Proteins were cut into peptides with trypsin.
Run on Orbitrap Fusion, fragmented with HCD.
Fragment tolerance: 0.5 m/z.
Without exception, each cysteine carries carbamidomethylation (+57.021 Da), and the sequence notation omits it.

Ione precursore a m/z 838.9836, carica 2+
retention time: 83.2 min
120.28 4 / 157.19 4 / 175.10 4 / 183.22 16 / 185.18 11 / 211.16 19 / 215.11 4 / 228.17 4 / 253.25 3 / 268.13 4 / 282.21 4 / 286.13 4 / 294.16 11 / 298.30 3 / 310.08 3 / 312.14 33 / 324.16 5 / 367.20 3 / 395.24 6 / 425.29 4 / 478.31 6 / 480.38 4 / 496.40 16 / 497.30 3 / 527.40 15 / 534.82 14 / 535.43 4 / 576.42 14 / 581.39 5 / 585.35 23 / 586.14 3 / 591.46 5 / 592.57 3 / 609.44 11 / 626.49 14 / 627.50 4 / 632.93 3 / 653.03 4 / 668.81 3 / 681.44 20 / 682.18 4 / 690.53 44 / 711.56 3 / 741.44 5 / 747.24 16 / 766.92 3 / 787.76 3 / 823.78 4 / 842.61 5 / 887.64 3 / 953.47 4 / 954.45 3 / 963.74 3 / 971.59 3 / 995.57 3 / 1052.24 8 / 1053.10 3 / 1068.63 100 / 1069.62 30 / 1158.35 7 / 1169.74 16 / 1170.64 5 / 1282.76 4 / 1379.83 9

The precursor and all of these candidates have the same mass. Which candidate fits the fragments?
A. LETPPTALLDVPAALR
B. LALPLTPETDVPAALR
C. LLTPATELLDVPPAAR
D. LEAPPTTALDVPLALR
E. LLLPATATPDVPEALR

Choice B, LALPLTPETDVPAALR. b and y ion matches: 5 for A, 18 for B, 5 for C, 8 for D and 6 for E.

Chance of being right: 99%
Peak assignments:
m/z 175.10: y1 +R
m/z 527.40: y5
m/z 626.49: y6 +V
m/z 741.44: y7 +D
m/z 842.61: y8 +T
m/z 971.59: y9 +E
m/z 1068.63: y10 +P
m/z 534.82: y10 2+
m/z 1169.74: y11 +T
m/z 585.35: y11 2+
m/z 1282.76: y12 +L
m/z 1379.83: y13 +P
m/z 690.53: y13 2+
m/z 747.24: y14 2+ +L
m/z 185.18: b2 +LA
m/z 298.30: b3 +L
m/z 395.24: b4 +P
m/z 609.44: b6 +LT
m/z 953.47: y9-H2O
m/z 576.42: y11-H2O 2+
m/z 681.44: y13-H2O 2+
m/z 591.46: b6-H2O
m/z 480.38: a5
m/z 581.39: a6
m/z 627.50: y6 M+1
m/z 1069.62: y10 M+1
m/z 1170.64: y11 M+1